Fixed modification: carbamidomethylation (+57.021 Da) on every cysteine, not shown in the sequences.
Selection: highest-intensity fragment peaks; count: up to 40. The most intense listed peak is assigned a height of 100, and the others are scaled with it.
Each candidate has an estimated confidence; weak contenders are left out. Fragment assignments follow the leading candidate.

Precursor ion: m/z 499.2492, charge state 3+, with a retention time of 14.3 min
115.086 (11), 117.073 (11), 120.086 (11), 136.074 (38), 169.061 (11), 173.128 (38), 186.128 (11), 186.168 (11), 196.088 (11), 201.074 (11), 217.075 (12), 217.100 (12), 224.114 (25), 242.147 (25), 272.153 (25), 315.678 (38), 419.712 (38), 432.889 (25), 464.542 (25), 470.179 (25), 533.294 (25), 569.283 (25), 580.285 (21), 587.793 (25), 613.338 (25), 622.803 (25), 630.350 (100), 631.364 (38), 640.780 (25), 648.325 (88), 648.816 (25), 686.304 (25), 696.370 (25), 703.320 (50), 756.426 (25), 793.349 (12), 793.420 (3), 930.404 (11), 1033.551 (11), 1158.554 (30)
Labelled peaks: {"533.294": "y4+", "630.350": "y5+ +P", "315.678": "y5++", "793.420": "y6+ +Y", "1158.554": "y9+ +FMS", "648.325": "y10++ +H", "703.320": "b6+", "613.338": "y5-NH3+", "173.128": "a2+", "136.074": "imm Y"}
Best match: SIHFMSYPTERK 0.90
PTMs: none
Elemental formula: C67H102N18O19S
Precursor error: -2.1 ppm
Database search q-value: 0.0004
Neutral mass: 1494.726 Da
Residues the ladder does not order: S1-I2, F4-S6, T9-K12

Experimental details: Sample conditions: organism: Schwanniomyces etchellsii; strain: CECT 11406; material: yeast cells. Digestion protease: trypsin. The instrument used was TripleTOF 6600+.